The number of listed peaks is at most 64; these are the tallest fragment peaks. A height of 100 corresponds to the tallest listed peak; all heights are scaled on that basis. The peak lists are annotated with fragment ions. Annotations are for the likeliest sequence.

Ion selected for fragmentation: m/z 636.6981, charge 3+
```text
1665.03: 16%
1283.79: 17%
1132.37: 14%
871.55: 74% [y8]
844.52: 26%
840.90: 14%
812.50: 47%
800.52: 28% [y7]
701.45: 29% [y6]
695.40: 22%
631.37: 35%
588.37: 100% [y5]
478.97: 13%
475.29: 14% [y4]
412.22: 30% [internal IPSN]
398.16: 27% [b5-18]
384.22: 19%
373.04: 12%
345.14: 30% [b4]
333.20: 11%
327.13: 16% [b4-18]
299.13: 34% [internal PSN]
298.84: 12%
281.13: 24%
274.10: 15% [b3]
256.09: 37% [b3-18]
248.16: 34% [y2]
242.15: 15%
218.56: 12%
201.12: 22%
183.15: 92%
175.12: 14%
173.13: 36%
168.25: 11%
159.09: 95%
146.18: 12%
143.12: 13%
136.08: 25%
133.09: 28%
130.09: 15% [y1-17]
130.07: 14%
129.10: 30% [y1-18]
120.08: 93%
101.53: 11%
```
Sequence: DGTAAPIPSNIAVLLQVTK
Conf.: 90%
Modifications: none
Elemental formula: C85H146N22O27
Precursor mass error: -0.2 ppm
Bonds covered: 8 of 18

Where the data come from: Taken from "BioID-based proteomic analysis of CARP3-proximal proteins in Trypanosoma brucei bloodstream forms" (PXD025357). Organism: Trypanosoma brucei. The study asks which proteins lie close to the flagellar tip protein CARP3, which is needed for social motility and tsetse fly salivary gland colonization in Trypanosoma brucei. Experimental condition: material: cells; time: bloodstream form. Peptides were produced with trypsin as the protease. Tandem mass spectra were obtained on Q Exactive. The software merged each recognised isotope cluster into one peak at charge 1.